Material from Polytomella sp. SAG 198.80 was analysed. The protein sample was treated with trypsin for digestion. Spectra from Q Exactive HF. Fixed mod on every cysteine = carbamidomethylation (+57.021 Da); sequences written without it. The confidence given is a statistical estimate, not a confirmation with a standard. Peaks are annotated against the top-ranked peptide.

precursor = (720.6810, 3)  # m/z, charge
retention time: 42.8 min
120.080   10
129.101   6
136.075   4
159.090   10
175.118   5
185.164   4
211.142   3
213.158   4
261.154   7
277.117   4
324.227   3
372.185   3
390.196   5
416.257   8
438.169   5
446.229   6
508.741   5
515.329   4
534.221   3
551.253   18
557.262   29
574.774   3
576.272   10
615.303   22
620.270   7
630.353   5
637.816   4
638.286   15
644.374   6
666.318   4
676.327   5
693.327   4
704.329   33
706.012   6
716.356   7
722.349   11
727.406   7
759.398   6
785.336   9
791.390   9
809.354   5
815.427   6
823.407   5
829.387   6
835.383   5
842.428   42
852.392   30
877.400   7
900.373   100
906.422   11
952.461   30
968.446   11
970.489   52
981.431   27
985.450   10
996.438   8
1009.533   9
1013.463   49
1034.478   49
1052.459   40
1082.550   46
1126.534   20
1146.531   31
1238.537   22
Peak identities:
y1: 175.118
y3: 416.257
y4: 515.329
y5: 644.374
y6: 791.390
y7: 906.422
y8: 1034.478
b4: 438.169
b5: 551.253
b6: 638.286
b7: 785.336
b8: 900.373
b9: 1013.463
b10: 1126.534
y6-64: 727.406
y7-64: 842.428
y8-64: 970.489
y8-18^2: 508.741
b5-17: 534.221
b6-18: 620.270
b9-17: 996.438
b12-18^2: 676.327
imm. F: 120.080
Putative peptide: HGNELSFDILQDM(+15.99)EVLQR (prob. 99%)
Molecular formula: C92H146N26O32S
Theoretical neutral mass: 2159.0317 Da
Precursor mass error: -4.9 ppm
Explained intensity: 48%
Protein match: Sterol 14-demethylase (PPAR00522_LOCUS5680, A0A7S0UU60)
Location: 326-343
Measured neutral mass: 2159.021 Da
Order taken from the database: H1-E4, L16-Q17